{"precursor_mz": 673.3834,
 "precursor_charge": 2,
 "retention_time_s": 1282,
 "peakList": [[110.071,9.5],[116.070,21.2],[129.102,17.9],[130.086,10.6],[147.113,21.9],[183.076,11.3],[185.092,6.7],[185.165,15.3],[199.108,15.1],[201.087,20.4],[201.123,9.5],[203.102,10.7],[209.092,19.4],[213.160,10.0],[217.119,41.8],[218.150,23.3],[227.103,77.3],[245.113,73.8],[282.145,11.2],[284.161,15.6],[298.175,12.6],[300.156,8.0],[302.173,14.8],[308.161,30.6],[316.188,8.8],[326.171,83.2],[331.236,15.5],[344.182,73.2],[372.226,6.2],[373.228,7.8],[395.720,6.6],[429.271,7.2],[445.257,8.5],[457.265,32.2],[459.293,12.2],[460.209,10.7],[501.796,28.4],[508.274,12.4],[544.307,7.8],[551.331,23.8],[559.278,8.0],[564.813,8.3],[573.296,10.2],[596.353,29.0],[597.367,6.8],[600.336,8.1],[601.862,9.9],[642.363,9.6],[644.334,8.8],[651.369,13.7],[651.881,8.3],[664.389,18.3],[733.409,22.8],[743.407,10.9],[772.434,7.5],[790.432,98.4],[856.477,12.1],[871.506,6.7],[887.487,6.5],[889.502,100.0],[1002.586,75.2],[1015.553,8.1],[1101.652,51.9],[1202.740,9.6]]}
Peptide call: [+42.0106]-TTVIVGHHQLAK - very strong, 99%
Precursor mass error: +0.6 ppm | Bond coverage: 11 of 11 | Protein: Steroid 17-alpha-hydroxylase/17,20 lyase (CYP17A1, P05093) | Observed mass: 1344.752 Da | Residues whose order the peaks leave open: none
Fragment assignments:
147.113 y1
218.150 y2
331.236 y3
459.293 y4
596.353 y5
733.409 y6
790.432 y7
395.720 y7++
889.502 y8
445.257 y8++
1002.586 y9
501.796 y9++
1101.652 y10
551.331 y10++
601.862 y11++
245.113 b2
344.182 b3
457.265 b4
508.274 b9++
564.813 b10++
600.336 b11++
129.102 y1-H2O
130.086 y1-NH3
201.123 y2-NH3
227.103 b2-H2O
326.171 b3-H2O
116.070 a1
217.119 a2
316.188 a3
429.271 a4
185.165 internal-VI-CO
213.160 internal-VI
460.209 internal-GHHQ
110.071 imm(H)

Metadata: The specimen is from Homo sapiens. Enzyme used for proteolysis: trypsin. Fragmentation mode: HCD.